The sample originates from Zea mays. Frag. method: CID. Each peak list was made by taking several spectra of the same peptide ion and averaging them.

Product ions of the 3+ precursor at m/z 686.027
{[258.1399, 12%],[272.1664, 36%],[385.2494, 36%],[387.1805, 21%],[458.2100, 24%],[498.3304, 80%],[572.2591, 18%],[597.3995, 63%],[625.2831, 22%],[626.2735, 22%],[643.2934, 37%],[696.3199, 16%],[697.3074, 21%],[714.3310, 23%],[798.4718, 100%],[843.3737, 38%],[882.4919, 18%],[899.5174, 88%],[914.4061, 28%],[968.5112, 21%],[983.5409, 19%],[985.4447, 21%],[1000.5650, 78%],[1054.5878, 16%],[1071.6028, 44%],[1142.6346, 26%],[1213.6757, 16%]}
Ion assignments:
y2 +PR	272.1664
y3 +L	385.2494
y4 +L	498.3304
y5 +V	597.3995
y7 +NS	798.4718
y8 +T	899.5174
y9 +T	1000.5650
y10 +A	1071.6028
y11 +A	1142.6346
y12 +A	1213.6757
b3 +SVA	258.1399
b4 +E	387.1805
b6 +AN	572.2591
b7 +A	643.2934
b8 +A	714.3310
b9 +E	843.3737
b10 +A	914.4061
b11 +A	985.4447
y8-NH3	882.4919
y9-NH3	983.5409
b7-H2O	625.2831
b7-NH3	626.2735
b8-H2O	696.3199
b8-NH3	697.3074
Proposed sequence: SVAEANAAEAAATTNSVLLPR
ID confidence: 0.99
Modifications: none | Elemental formula: C86H146N26O32 | Monoisotopic mass: 2055.0596 Da | Share of listed intensity explained: 94% | Bonds covered: 15 of 20